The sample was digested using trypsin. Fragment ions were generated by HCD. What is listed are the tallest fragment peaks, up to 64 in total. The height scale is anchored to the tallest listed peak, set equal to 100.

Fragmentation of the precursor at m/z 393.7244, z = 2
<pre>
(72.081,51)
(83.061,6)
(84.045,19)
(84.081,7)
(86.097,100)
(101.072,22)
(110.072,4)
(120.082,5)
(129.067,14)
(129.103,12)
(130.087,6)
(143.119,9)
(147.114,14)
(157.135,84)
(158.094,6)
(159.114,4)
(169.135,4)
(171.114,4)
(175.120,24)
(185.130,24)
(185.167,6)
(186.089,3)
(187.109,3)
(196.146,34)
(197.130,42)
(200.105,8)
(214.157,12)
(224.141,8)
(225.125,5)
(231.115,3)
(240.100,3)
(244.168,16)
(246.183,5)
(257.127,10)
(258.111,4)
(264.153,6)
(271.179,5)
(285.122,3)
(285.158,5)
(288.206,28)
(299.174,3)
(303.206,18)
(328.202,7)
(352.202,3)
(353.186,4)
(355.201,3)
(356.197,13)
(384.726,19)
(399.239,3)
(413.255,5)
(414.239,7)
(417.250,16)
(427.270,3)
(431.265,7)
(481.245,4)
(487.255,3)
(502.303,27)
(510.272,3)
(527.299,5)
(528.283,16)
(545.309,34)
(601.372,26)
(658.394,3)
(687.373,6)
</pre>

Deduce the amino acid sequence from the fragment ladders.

From precursor m/z 393.7244 and charge 2+, the neutral mass comes to 785.434 Da.

y ions, from the C-terminus, starting at water plus a proton (19.018):
y1 147.114: +128.096 = K
y2 244.168: +97.054 = P
y4 487.255: +243.087 = a gap that may be D + Q, or E + N, or G + W (this step gives no order)
y6 687.373: +200.118 = a gap that may be L/I + S, or T + V (this step gives no order)
Beyond the last y ion, up to the whole peptide (MH+): 99.07 = V

Starting from a proton (1.007), the b series reads from the N-terminus:
b2 187.109: +186.102 = a gap that may be S + V (this step gives no order)
b4 414.239: +227.130 = a gap that may be A + R, or L/I + N, or Q + V (this step gives no order)
Gap between the last b ion and the whole peptide (MH+, less water): 354.19 = a stretch of undetermined residues

b 187.109 plus y 687.373 differs from the neutral mass plus two protons by 87.03 = S
b 187.109 plus y 487.255 differs from the neutral mass plus two protons by 113.08 = L/I
b 414.239 plus y 487.255 differs from the neutral mass plus two protons by 114.05 = N
b 414.239 plus y 244.168 differs from the neutral mass plus two protons by 129.04 = E

The assignment is VSINEPK, and calculation gives its mass as 785.428 Da. The masses do not tell L from I, so that choice is not read from the ladders.

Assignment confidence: 99%
Annotated peaks: y1+ 147.114, y2+ 244.168, y4+ 487.255, y6+ 687.373, b2+ 187.109, b4+ 414.239, y1-H2O+ 129.103, y1-NH3+ 130.087, y3-H2O+ 355.201, a2+ 159.114, V immonium 72.081, E-H2O immonium 84.045, K-NH3 immonium 84.081, L/I immonium 86.097
Looks chimeric with: ALVAQGVK/2 at m/z 393.25, with b2+ 185.130, y2+ 246.183, y3+ 303.206, y4+ 431.265, y5+ 502.303, y6+ 601.372